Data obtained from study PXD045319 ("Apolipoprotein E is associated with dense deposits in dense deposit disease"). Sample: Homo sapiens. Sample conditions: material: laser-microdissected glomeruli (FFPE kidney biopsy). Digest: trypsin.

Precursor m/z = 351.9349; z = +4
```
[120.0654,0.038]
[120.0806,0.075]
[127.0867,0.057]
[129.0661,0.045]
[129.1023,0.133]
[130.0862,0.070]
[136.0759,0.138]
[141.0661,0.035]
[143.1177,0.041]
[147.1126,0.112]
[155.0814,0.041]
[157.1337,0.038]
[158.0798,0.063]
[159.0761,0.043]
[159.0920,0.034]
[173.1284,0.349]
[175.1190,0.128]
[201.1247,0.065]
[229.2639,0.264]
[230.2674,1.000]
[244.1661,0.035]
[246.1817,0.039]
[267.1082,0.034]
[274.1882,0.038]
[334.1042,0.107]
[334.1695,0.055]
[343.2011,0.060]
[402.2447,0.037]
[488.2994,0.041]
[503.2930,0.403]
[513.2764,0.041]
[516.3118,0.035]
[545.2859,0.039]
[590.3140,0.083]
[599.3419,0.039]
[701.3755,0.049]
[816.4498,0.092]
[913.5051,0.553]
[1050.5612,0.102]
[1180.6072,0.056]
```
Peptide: AGPEHPAMVRPSR [firm]
Monoisotopic mass: 1403.7092 Da | Error: +0.9 ppm | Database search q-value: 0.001 | Protein: Ras-interacting protein 1 (RASIP1, Q5U651) | Position in protein: 442-454
Fragment annotation:
y1	175.1190
y7	816.4498
y8	913.5051
y9	1050.5612
b2	129.0661